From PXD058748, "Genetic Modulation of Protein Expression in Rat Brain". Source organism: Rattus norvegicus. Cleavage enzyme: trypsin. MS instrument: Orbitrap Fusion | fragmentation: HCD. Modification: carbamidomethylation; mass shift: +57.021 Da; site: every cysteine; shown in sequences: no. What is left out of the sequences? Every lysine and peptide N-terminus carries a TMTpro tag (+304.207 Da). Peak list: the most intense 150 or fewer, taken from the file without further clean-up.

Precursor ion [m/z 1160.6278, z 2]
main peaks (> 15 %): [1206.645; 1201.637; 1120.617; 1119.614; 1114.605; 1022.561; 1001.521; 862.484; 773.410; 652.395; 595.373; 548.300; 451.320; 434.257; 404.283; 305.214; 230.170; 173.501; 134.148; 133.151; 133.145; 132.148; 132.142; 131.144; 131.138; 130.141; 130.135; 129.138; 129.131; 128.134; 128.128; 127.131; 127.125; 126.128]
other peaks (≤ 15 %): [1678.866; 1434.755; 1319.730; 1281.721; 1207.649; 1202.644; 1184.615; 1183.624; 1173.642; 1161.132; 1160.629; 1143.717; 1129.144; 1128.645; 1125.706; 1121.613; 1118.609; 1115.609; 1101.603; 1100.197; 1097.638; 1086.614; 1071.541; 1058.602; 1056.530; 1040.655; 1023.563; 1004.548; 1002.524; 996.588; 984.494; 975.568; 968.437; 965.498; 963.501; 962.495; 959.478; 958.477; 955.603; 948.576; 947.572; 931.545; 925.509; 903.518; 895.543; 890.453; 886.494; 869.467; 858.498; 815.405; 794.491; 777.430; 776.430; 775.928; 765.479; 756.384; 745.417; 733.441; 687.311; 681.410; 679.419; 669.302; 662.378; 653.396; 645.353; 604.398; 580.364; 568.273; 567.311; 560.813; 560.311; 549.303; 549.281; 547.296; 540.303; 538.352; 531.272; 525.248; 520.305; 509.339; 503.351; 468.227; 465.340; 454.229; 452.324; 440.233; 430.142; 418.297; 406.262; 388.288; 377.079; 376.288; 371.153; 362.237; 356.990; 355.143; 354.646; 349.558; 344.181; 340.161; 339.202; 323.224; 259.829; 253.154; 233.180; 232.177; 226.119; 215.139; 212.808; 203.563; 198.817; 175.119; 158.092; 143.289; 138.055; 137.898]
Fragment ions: 126.128 reporter ion; 127.125 reporter ion; 127.131 reporter ion; 128.128 reporter ion; 128.134 reporter ion; 129.131 reporter ion; 129.138 reporter ion; 130.135 reporter ion; 130.141 reporter ion; 131.138 reporter ion; 131.144 reporter ion; 132.142 reporter ion; 132.148 reporter ion; 133.145 reporter ion; 133.151 reporter ion; 134.148 reporter ion; 226.119 internal PQ; 305.214 intact tag; 339.202 internal PQL; 340.161 internal NPQ; 355.143 internal PPC; 406.262 a1; 434.257 b1; 451.320 y1; 452.324 y1 M+1; 454.229 internal PQLD; 468.227 internal PPCL; 520.305 a2; 525.248 internal PPCLG; 531.272 b2-NH3; 538.352 y2; 548.300 b2; 549.303 b2 M+1; 560.311 y8^2; 560.813 y8^2 M+1; 567.311 internal PQLDI; 595.373 y3; 645.353 b3; 652.395 y4; 653.396 y4 M+1; 745.417 a4; 756.384 b4-NH3; 765.479 y5; 773.410 b4; 858.498 a5; 869.467 b5-NH3; 886.494 b5; 925.509 y6; 984.494 b6-NH3; 1001.521 b6; 1002.524 b6 M+1; 1004.548 y7-H2O; 1022.561 y7; 1023.563 y7 M+1; 1086.614 a7; 1101.603 y8-H2O; 1114.605 b7; 1115.609 b7 M+1; 1119.614 y8; 1120.617 y8 M+1; 1121.613 y8 M+2; 1160.629 parent^2; 1161.132 parent^2 M+1; 1173.642 a8; 1183.624 b8-H2O; 1201.637 b8; 1202.644 b8 M+1; 1206.645 y9; 1207.649 y9 M+1; 1319.730 y10; 1434.755 y11
Peptide candidates:
- ENPQLDISPPCLGGSK - very strong
Chemical formula: C88[13C]14H168N22[15N]4O32S
Precursor error: +0.9 ppm
Share of listed intensity explained: 81%
Bonds covered: 15 of 15
Protein's organism: Rattus norvegicus
Order taken from the database: none